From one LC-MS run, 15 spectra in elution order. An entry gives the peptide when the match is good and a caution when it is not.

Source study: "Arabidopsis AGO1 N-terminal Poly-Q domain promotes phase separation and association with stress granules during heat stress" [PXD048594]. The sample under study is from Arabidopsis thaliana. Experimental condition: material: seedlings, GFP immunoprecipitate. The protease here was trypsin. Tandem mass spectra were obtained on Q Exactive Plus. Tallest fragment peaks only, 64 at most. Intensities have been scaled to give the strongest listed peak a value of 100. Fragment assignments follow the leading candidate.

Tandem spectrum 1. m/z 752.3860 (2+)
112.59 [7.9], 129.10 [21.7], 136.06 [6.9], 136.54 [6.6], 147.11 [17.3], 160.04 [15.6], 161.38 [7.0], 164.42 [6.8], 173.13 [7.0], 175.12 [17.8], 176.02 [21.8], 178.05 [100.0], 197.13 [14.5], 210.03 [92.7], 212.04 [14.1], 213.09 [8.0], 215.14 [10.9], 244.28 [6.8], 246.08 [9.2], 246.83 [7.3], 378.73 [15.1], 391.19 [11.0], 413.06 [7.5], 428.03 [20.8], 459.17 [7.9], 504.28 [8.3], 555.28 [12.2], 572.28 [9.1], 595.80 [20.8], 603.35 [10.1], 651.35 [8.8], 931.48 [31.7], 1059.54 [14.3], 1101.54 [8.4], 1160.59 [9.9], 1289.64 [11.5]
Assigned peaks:
175.12 → y1 +R
391.19 → y3 +TD
504.28 → y4 +I
603.35 → y5 +V
931.48 → y8 +NN[Deamidated]V
1059.54 → y9 +Q
1160.59 → y10 +T
1289.64 → y11 +E
215.14 → b2 +IT
572.28 → y10-NH3++
197.13 → b2-H2O
555.28 → b5-H2O
Likeliest peptide: ITETQNN[Deamidated]VVITDR
Probability: 0.50
Next best: ITETQN[Deamidated]NVVITDR (confidence 0.45)
The fragments leave the site open.
Taxon: Arabidopsis thaliana

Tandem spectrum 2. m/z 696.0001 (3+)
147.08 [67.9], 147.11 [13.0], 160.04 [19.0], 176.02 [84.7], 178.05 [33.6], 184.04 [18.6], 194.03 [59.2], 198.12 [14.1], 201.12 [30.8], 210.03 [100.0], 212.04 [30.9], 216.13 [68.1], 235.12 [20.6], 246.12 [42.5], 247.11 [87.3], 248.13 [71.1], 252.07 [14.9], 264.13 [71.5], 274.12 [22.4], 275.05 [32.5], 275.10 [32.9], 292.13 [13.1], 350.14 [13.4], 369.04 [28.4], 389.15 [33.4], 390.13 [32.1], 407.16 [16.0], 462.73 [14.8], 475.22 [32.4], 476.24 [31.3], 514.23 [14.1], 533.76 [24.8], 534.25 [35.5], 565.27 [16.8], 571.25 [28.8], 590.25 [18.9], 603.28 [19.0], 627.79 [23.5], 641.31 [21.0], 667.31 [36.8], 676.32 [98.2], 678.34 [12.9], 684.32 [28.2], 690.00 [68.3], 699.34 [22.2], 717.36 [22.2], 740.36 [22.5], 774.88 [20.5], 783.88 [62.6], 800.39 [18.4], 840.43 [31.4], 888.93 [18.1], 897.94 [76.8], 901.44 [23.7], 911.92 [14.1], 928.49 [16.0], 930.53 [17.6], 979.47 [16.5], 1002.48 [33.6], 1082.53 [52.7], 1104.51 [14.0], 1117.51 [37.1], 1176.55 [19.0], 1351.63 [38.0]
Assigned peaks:
147.08 → y1 +Q
248.13 → y2 +T
514.23 → y4 +HE
571.25 → y5 +G
699.34 → y6 +K
800.39 → y7 +T
901.44 → y8 +T
1002.48 → y9 +T
1117.51 → y10 +D
627.79 → y11++ +H
1351.63 → y12 +P
676.32 → y12++
740.36 → y13++ +K
783.88 → y14++ +S
840.43 → y15++ +I
897.94 → y16++ +D
979.47 → y17++ +Y
292.13 → b2 +QY
407.16 → b3 +D
667.31 → y12-H2O++
774.88 → y14-H2O++
888.93 → y16-H2O++
274.12 → b2-H2O
275.10 → b2-NH3
389.15 → b3-H2O
390.13 → b3-NH3
590.25 → b5-NH3
717.36 → b6-H2O
476.24 → b8-H2O++
533.76 → b9-H2O++
534.25 → b9-NH3++
264.13 → a2
690.00 → precursor-H2O+++
198.12 → internal-SK-H2O
201.12 → internal-IS
216.13 → internal-SK
235.12 → internal-PH
350.14 → internal-PHD
Likeliest peptide: QYDISKPHDTTTKGHETQ
Probability: 0.99
Next best: nothing close
Monoisotopic mass: 2084.9763 Da
Backbone bonds with an ion: 16 of 17
Taxon: Arabidopsis thaliana

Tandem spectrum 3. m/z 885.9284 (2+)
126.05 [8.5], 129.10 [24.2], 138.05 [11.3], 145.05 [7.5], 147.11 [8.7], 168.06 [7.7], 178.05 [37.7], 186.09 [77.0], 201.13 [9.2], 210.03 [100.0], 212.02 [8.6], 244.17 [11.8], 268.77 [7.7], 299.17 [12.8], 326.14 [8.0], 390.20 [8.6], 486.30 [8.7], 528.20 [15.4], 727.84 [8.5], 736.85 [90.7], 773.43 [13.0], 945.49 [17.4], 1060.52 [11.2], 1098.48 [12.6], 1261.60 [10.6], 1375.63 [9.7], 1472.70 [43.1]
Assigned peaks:
147.11 → y1 +K
773.43 → y7
945.49 → y9 +GD
1060.52 → y10 +N[Deamidated]
1261.60 → y12 +NS
1375.63 → y14 +GG
1472.70 → y15 +P
736.85 → y15++
186.09 → b2 +GQ
299.17 → b3 +I
129.10 → y1-H2O
727.84 → y15-H2O++
326.14 → internal-PGGN
528.20 → internal-PGGNSN[Deamidated]
Likeliest peptide: GQIPGGNSN[Deamidated]GDAVVEVEK
Probability: 0.85
Next best: nothing close
Monoisotopic mass: 1769.8432 Da
Backbone bonds with an ion: 8 of 17

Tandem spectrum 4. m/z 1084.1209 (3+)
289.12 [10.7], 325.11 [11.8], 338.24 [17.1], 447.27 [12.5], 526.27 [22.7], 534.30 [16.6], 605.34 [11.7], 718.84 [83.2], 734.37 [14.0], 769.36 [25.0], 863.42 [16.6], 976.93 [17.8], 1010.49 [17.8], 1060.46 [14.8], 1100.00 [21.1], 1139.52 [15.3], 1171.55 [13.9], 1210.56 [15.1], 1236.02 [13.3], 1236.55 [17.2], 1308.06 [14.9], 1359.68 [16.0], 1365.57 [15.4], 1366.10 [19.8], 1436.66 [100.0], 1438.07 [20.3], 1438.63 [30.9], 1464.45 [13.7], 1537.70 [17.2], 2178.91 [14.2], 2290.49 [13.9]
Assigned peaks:
447.27 → y4
534.30 → y5 +S
605.34 → y6 +A
734.37 → y7 +E
863.42 → y8 +E
1010.49 → y9 +F
1139.52 → y10 +E
1210.56 → y11 +A
1436.66 → y13 +PE
718.84 → y13++
1537.70 → y14 +T
769.36 → y14++
1308.06 → y26++
1365.57 → y27++ +D
289.12 → b4
Likeliest peptide: GSGSSGSDGSSGEGTSGTEQTPEAEFEEASGSRK via the M+1 peak
Probability: 0.80
Next best: GSGSSGSDGSSGEGTSGTEQ[Deamidated]TPEAEFEEASGSRK (confidence 0.05)
Either deamidation, or the instrument picked a heavier isotope.

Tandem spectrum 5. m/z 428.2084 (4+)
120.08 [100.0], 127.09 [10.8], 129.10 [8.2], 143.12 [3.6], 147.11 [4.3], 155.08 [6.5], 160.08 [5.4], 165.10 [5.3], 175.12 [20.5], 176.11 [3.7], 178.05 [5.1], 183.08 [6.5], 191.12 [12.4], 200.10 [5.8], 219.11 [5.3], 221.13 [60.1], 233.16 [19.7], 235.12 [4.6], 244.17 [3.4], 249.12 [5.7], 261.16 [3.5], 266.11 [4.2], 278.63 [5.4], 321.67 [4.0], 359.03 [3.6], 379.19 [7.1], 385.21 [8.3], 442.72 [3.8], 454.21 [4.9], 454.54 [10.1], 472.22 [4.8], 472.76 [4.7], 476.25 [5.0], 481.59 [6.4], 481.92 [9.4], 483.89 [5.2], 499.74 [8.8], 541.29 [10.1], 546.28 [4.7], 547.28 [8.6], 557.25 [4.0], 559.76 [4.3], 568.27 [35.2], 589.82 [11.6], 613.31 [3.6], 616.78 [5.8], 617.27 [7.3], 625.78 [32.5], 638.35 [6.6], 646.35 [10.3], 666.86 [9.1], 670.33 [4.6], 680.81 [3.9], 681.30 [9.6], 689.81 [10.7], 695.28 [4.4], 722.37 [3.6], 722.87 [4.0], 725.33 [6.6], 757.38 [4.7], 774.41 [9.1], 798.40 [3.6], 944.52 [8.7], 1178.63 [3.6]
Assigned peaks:
175.12 → y1 +R
476.25 → y4 +SVD
613.31 → y5 +H
385.21 → y6++ +R
442.72 → y7++ +D
499.74 → y8++ +N
568.27 → y9++ +H
379.19 → y9+++
625.78 → y10++ +N[Deamidated]
689.81 → y11++ +Q
725.33 → y12++ +A
483.89 → y12+++
261.16 → b2 +LF
559.76 → y9-NH3++
616.78 → y10-H2O++
617.27 → y10-NH3++
680.81 → y11-H2O++
681.30 → y11-NH3++
233.16 → a2
191.12 → internal-FA-CO
200.10 → internal-AQ
219.11 → internal-FA
120.08 → immonium F
Likeliest peptide: LFAQN[Deamidated]HNDRHSVDR
Probability: 0.98
Next best: nothing close
Monoisotopic mass: 1708.8030 Da
Backbone bonds with an ion: 10 of 13

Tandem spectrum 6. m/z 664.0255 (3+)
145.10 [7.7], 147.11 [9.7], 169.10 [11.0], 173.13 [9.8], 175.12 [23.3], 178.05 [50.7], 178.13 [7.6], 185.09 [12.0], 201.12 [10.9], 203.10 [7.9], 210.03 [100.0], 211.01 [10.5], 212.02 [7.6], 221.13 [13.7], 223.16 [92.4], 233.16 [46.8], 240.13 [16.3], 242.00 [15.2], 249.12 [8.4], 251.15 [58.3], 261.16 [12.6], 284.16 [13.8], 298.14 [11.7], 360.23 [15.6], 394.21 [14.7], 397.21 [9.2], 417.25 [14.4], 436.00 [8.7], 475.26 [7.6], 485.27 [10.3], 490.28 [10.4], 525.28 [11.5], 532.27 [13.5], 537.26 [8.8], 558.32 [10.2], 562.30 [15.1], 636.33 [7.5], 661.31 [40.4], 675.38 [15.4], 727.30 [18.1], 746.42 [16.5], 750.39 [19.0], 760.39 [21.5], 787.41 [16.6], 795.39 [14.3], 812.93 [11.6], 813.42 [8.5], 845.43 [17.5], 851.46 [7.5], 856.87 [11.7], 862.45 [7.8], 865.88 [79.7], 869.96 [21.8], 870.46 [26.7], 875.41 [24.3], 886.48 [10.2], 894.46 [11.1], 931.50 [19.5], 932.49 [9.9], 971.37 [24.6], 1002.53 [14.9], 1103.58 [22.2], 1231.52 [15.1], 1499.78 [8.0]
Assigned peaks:
175.12 → y1 +R
360.23 → y3 +GK
475.26 → y4 +N[Deamidated]
562.30 → y5 +S
675.38 → y6 +L
746.42 → y7 +A
931.50 → y9 +NA
1002.53 → y10 +A
1103.58 → y11 +T
1499.78 → y15
750.39 → y15++
869.96 → y18++ +PAA
251.15 → b2 +HI
490.28 → b5 +PAA
787.41 → b8 +PEA
394.21 → b8++
886.48 → b9 +V
485.27 → b10-H2O++
223.16 → a2
240.13 → internal-PAA
298.14 → internal-APE
397.21 → internal-PEAV
537.26 → internal-PAAPEA
870.46 → y18++ isotope
Likeliest peptide: HIPAAPEAVTANAALSN[Deamidated]GKR via the M+1 peak
Probability: 0.40
Next best: nothing close

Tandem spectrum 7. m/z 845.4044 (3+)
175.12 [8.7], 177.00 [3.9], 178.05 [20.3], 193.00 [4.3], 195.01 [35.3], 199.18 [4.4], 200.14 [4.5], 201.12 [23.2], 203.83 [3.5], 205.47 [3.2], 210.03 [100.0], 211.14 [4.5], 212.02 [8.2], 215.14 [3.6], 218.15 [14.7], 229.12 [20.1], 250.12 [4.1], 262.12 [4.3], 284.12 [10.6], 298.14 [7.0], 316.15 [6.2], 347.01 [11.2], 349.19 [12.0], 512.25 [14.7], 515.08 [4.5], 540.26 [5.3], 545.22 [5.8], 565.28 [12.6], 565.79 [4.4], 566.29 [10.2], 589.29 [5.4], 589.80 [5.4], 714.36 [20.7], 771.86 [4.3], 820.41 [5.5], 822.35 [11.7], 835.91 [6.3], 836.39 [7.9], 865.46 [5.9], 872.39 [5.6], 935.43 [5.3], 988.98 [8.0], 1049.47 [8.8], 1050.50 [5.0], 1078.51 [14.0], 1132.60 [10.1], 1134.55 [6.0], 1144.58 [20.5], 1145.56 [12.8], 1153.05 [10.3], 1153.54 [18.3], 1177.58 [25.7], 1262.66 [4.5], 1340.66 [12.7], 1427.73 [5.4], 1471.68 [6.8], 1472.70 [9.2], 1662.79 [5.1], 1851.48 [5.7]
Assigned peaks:
822.35 → y7
935.43 → y8 +L
1049.47 → y9 +N
1153.05 → y20++
229.12 → b2 +VE
316.15 → b3 +S
872.39 → b8
565.28 → b10++ +KE
298.14 → b3-H2O
201.12 → a2
Likeliest peptide: VESAEEQVKELNQNLNSSEEEK via the M+1 peak
Probability: 0.75
Next best: VESAEEQVKELN[Deamidated]QNLNSSEEEK (confidence 0.10)
Either deamidation, or the instrument picked a heavier isotope.

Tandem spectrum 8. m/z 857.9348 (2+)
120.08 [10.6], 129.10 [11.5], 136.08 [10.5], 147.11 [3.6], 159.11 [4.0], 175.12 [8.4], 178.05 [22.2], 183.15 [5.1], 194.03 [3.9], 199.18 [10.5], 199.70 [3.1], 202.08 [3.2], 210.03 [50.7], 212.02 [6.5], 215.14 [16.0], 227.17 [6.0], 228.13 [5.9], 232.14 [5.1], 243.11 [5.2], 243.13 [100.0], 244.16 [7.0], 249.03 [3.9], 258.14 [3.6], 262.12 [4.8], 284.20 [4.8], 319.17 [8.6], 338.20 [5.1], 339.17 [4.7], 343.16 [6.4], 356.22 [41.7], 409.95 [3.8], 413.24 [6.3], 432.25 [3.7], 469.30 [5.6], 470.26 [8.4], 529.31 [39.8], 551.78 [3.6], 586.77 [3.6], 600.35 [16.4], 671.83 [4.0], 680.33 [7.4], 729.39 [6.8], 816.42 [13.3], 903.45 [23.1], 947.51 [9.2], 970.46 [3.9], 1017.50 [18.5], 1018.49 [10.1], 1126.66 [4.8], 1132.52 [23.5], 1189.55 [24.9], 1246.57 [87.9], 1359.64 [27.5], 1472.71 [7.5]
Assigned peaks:
175.12 → y1 +R
232.14 → y2 +G
319.17 → y3 +S
432.25 → y4 +L
529.31 → y5 +P
600.35 → y6 +A
729.39 → y7 +E
816.42 → y8 +S
903.45 → y9 +S
1017.50 → y10 +N
1132.52 → y11 +N[Deamidated]
1189.55 → y12 +G
1246.57 → y13 +G
1359.64 → y14 +L
680.33 → y14++
1472.71 → y15 +I
243.13 → b2 +LE
356.22 → b3 +I
469.30 → b4 +L
586.77 → y12-NH3++
671.83 → y14-NH3++
338.20 → b3-H2O
215.14 → a2
199.18 → internal-IL-CO
202.08 → internal-NS
227.17 → internal-IL
228.13 → internal-LGG
284.20 → internal-ILG
343.16 → internal-LGGN[Deamidated]
413.24 → internal-EILG
Likeliest peptide: LEILGGN[Deamidated]NSSEAPLSGR
Probability: 0.85
Next best: LEILGGNN[Deamidated]SSEAPLSGR (confidence 0.10)
The fragments leave the site open.
Monoisotopic mass: 1713.8533 Da
Backbone bonds with an ion: 15 of 16

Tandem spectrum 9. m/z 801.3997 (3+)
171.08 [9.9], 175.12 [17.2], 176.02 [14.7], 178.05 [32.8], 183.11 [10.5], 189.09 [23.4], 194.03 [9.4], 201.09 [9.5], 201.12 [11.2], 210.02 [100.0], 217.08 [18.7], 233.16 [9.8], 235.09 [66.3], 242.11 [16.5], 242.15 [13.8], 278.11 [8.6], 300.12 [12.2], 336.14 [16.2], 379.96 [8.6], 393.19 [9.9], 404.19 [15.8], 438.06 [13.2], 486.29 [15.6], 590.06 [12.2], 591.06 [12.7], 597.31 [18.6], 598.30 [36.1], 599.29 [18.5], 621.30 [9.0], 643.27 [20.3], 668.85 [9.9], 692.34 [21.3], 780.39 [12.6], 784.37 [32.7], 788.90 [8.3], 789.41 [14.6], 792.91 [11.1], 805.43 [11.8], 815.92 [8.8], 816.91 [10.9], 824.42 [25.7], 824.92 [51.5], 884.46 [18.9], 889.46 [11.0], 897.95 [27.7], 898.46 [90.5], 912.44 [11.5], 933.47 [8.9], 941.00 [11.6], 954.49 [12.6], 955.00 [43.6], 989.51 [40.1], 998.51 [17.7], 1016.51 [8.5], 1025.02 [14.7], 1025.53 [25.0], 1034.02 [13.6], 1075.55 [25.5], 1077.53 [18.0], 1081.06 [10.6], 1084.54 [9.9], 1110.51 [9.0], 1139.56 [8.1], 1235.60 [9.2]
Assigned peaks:
235.09 → y2 +SE
336.14 → y3 +T
912.44 → y9
599.29 → b5
668.85 → b12++
789.41 → b15++ +PGS
824.92 → b16++ +A
898.46 → b17++ +F
955.00 → b18++ +I
998.51 → b19++ +S
1034.02 → b20++ +A
1084.54 → b21++ +T
217.08 → y2-H2O
816.91 → y16-NH3++
780.39 → b15-H2O++
815.92 → b16-H2O++
889.46 → b17-H2O++
989.51 → b19-H2O++
1025.02 → b20-H2O++
1025.53 → b20-NH3++
1075.55 → b21-H2O++
233.16 → a2
171.08 → internal-TS-H2O
183.11 → internal-LS-H2O
189.09 → internal-TS
201.12 → internal-LS
242.11 → internal-PGS
Likeliest peptide: FLSNHGPLAN[Deamidated]RQPGSAFISATSE
Probability: 0.70
Next best: FLSNHGPLANRQ[Deamidated]PGSAFISATSE (confidence 0.10)
The fragments leave the site open.

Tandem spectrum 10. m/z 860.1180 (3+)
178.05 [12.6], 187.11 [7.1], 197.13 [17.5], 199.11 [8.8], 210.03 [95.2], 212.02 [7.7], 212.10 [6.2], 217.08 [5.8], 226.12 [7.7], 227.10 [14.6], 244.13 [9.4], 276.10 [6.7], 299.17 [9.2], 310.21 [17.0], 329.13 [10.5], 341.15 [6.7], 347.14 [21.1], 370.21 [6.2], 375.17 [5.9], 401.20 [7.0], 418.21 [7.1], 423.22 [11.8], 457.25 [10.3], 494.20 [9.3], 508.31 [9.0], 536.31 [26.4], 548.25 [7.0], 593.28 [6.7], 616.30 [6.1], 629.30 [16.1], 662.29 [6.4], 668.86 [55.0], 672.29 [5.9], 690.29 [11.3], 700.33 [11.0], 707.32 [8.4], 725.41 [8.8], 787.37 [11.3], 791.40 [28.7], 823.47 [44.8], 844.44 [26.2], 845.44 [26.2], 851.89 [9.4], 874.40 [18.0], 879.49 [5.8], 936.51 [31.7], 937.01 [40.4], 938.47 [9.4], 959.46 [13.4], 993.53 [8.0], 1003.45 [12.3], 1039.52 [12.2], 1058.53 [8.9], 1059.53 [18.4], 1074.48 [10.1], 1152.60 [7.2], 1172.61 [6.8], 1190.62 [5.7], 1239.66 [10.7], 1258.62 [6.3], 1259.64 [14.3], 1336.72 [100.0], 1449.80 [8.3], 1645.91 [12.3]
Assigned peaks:
1239.66 → y11
1336.72 → y12 +P
668.86 → y12++
1449.80 → y13 +L
725.41 → y13++
1645.91 → y15 +PV
823.47 → y15++
936.51 → y17++ +PE
993.53 → y18++ +N
187.11 → b2 +VS
244.13 → b3 +G
375.17 → b4 +M
593.28 → b6 +AF
707.32 → b7 +N
226.12 → b3-H2O
690.29 → b7-NH3
276.10 → internal-SGM
310.21 → internal-PVL
341.15 → internal-NPE
347.14 → internal-SGMA
423.22 → internal-PEPV
536.31 → internal-PEPVL
937.01 → y17++ isotope
Likeliest peptide: VSGMAFNPEPVLPPVSARPEQVEK
Probability: 0.90
Next best: nothing close
Monoisotopic mass: 2577.3261 Da
Backbone bonds with an ion: 9 of 23

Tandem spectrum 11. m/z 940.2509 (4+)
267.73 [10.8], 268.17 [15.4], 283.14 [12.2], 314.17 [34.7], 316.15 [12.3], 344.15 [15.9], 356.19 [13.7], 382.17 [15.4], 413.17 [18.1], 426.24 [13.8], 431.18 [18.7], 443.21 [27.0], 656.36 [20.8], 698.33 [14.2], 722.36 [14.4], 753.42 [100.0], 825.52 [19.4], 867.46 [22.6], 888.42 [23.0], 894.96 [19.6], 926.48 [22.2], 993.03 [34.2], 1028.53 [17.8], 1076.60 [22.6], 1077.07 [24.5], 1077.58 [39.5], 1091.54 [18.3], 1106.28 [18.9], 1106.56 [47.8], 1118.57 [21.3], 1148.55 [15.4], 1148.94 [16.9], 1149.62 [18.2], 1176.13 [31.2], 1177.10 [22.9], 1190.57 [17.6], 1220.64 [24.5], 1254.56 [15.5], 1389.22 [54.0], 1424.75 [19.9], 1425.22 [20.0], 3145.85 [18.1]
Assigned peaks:
656.36 → y6
753.42 → y7 +P
867.46 → y8 +N
894.96 → y16++
993.03 → y18++ +PV
1028.53 → y19++ +A
1077.07 → y20++ +P
1176.13 → y22++ +PT
1076.60 → y31+++
314.17 → b3 +VDV
443.21 → b4 +E
698.33 → b7 +SPA
1149.62 → b12
1118.57 → y21-H2O++
926.48 → b19-H2O++
268.17 → internal-PAV
316.15 → internal-VES
344.15 → internal-DVE
426.24 → internal-PAKE
431.18 → internal-DVES
1077.58 → y20++ isotope
Likeliest peptide: VDVESPAVLAPAKEPTPAPVEVADEKIHNPPPVESK via the M+1 peak
Probability: 0.90
Next best: nothing close
Monoisotopic mass: 3755.9622 Da
Backbone bonds with an ion: 13 of 35
Taxon: Arabidopsis thaliana

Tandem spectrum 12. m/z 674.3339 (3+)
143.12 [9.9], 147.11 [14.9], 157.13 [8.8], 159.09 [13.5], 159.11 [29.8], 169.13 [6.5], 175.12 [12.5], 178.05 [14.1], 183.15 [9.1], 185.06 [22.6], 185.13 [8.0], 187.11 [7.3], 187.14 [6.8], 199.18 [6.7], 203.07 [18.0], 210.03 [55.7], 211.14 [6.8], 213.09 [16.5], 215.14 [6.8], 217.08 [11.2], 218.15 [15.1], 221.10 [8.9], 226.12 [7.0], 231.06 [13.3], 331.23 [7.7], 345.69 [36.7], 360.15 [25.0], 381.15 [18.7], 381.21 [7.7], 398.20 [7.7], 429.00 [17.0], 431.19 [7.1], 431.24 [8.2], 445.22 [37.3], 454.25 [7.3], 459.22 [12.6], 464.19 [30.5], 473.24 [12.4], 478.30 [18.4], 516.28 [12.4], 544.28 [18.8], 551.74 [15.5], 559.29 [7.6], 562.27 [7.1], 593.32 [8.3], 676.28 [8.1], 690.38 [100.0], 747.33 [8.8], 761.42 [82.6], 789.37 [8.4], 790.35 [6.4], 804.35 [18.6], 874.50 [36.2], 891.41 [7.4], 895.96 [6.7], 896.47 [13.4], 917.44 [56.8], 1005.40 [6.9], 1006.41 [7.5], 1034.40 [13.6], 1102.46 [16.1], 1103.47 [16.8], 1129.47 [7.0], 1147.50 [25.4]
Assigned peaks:
147.11 → y1 +K
218.15 → y2 +A
331.23 → y3 +L
478.30 → y4 +F
690.38 → y6 +PD
345.69 → y6++
761.42 → y7 +A
381.21 → y7++
874.50 → y8 +I
895.96 → y17++
231.06 → b2 +DD
1034.40 → b10
1147.50 → b11 +L
203.07 → a2
1006.41 → a10
360.15 → internal-PDF
473.24 → internal-PDFL
544.28 → internal-PDFLA
896.47 → y17++ isotope
Likeliest peptide: DDPN[Deamidated]GKFSDGLIAPDFLAK
Probability: 0.80
Next best: nothing close

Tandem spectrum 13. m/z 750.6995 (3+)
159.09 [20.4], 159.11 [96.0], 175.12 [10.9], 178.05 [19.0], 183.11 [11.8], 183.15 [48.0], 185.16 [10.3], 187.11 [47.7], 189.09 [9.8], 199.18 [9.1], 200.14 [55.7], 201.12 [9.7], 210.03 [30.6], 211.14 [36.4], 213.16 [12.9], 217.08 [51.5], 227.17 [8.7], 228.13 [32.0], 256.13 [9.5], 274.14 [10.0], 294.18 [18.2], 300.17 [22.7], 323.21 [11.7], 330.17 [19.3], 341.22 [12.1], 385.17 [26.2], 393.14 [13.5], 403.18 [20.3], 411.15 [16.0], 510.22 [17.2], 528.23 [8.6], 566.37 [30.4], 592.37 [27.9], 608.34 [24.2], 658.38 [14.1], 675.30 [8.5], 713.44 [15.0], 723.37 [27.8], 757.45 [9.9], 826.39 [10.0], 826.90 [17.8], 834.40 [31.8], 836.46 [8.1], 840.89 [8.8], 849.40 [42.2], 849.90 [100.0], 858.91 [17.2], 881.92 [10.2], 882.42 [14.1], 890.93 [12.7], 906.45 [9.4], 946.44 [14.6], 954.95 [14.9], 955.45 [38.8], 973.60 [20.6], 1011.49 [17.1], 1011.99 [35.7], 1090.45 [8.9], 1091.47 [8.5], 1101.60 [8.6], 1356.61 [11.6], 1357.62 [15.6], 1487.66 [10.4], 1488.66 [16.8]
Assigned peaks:
175.12 → y1 +R
826.90 → y13++
890.93 → y14++ +Q
955.45 → y15++ +E
1011.99 → y16++ +I
228.13 → b2 +NL
341.22 → b3 +I
881.92 → y14-H2O++
882.42 → y14-NH3++
946.44 → y15-H2O++
323.21 → b3-H2O
200.14 → a2
Likeliest peptide: NLIEQAEQDYEKEKLN[Deamidated]ER
Probability: 0.30
Next best: NLIEQAEQ[Deamidated]DYEKEKLNER (confidence 0.20); NLIEQ[Deamidated]AEQDYEKEKLNER (confidence 0.10)
The fragments leave the site open.

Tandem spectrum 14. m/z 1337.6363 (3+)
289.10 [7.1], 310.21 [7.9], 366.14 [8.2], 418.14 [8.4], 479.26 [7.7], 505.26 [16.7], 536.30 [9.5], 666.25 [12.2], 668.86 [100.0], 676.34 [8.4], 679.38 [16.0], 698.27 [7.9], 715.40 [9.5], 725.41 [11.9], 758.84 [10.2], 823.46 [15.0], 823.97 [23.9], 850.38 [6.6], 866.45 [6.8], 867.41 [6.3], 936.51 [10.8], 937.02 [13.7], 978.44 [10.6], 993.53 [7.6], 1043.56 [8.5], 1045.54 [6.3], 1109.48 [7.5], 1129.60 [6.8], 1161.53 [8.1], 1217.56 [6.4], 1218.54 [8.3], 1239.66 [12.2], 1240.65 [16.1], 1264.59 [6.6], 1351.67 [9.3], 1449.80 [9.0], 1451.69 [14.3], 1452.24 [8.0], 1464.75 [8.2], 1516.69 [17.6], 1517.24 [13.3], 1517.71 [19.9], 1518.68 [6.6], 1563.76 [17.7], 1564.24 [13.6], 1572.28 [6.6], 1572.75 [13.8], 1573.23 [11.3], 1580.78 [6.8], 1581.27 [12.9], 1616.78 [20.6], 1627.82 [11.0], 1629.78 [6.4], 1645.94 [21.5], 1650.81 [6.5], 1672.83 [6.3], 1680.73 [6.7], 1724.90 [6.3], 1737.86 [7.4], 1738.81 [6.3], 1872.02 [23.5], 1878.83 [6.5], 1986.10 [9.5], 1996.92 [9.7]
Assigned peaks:
1043.56 → y9
1239.66 → y11 +PV
668.86 → y12++ +P
1449.80 → y13 +L
725.41 → y13++
1645.94 → y15 +PV
823.46 → y15++
1872.02 → y17 +PE
936.51 → y17++
1240.65 → y23++
1451.69 → y26++ +C[Carbamidomethyl]YV
1517.24 → y27++ +M
1581.27 → y28++ +Q
1616.78 → y29++ +A
1737.86 → y31++ +EL
666.25 → b5
850.38 → b7 +LA
978.44 → b8 +Q
1109.48 → b9 +M
1572.28 → y28-H2O++
1572.75 → y28-NH3++
289.10 → internal-C[Carbamidomethyl]Q
310.21 → internal-PVL
418.14 → internal-C[Carbamidomethyl]QE
536.30 → internal-PEPVL
823.97 → y15++ isotope
937.02 → y17++ isotope
Likeliest peptide: TFC[Carbamidomethyl]QELAQMC[Carbamidomethyl]YVSGMAFN[Deamidated]PEPVLPPVSARPEQVEK
Probability: 0.35
Next best: TFC[Carbamidomethyl]QELAQMC[Carbamidomethyl]YVSGMAFNPEPVLPPVSARPEQVEK via the M+1 peak (confidence 0.05)
Either deamidation, or the instrument picked a heavier isotope.

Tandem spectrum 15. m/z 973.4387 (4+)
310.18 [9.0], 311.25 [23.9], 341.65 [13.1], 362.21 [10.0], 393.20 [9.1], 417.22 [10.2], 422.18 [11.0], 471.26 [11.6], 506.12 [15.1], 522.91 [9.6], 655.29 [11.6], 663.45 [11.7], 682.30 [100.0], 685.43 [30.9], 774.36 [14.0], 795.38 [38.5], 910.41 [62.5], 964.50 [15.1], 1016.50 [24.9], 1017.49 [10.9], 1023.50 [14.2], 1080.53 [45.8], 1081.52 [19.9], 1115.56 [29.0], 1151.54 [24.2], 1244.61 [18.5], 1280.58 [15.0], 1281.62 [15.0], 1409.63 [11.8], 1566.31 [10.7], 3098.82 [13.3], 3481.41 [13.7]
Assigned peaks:
422.18 → y3 +SC[Carbamidomethyl]R
682.30 → y5 +PY
341.65 → y5++
795.38 → y6 +L
910.41 → y7 +D
1023.50 → y8 +I
1080.53 → y9 +G
1151.54 → y10 +A
1280.58 → y11 +E
1409.63 → y12 +E
362.21 → b3 +FIT
774.36 → b7
1016.50 → b9 +LE
1115.56 → b10 +V
1244.61 → b11 +E
506.12 → internal-C[Carbamidomethyl]DDD
Likeliest peptide: FITPEGELEVEC[Carbamidomethyl]DDDVYVLDAAEEAGIDLPYSC[Carbamidomethyl]R via the M+1 peak
Probability: 0.90
Next best: nothing close
Monoisotopic mass: 3888.7234 Da
Backbone bonds with an ion: 14 of 33